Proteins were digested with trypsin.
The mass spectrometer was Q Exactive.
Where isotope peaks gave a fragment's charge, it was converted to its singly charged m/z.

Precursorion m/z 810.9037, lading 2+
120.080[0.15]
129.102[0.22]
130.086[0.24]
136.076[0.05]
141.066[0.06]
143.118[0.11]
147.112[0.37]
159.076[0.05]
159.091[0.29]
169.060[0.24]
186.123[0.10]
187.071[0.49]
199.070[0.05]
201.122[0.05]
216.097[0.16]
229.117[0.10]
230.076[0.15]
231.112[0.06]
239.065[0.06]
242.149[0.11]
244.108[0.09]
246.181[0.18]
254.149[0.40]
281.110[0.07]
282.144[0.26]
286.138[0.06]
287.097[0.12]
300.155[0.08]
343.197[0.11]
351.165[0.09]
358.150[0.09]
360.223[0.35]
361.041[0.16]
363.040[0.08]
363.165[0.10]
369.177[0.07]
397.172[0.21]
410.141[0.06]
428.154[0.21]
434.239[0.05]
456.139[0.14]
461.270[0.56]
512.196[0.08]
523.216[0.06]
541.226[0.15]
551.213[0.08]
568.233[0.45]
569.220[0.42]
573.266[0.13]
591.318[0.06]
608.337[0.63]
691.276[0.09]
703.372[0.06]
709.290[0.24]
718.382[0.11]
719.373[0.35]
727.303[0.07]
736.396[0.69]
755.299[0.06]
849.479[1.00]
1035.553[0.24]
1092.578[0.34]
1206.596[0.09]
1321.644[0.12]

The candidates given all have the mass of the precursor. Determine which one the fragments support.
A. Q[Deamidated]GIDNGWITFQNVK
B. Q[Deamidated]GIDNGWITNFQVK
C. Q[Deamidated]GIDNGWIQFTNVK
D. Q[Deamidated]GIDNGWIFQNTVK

C, i.e. Q[Deamidated]GIDNGWIQFTNVK. Matching the b and y ions to the spectrum gives 10 for A, 9 for B, 12 for C and 10 for D.

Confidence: fairly confident, 95%
Interpreted peaks: 147.112 y1 +K | 246.181 y2 +V | 360.223 y3 +N | 461.270 y4 +T | 608.337 y5 +F | 736.396 y6 +Q | 849.479 y7 +I | 1035.553 y8 +W | 1092.578 y9 +G | 1321.644 y11 +DN | 187.071 b2 +Q[Deamidated]G | 300.155 b3 +I | 129.102 y1-H2O | 130.086 y1-NH3 | 343.197 y3-NH3 | 718.382 y6-H2O | 719.373 y6-NH3 | 169.060 b2-H2O | 282.144 b3-H2O | 397.172 b4-H2O | 512.196 b5-NH3 | 568.233 b6-H2O | 569.220 b6-NH3 | 755.299 b7-NH3 | 159.076 a2 | 201.122 ID-CO internal | 216.097 TN internal | 229.117 ID internal | 230.076 DN internal | 242.149 IQ internal | 244.108 GW internal | 286.138 GID internal | 287.097 DNG internal | 358.150 NGW internal | 363.165 FTN internal | 120.080 imm F | 159.091 imm W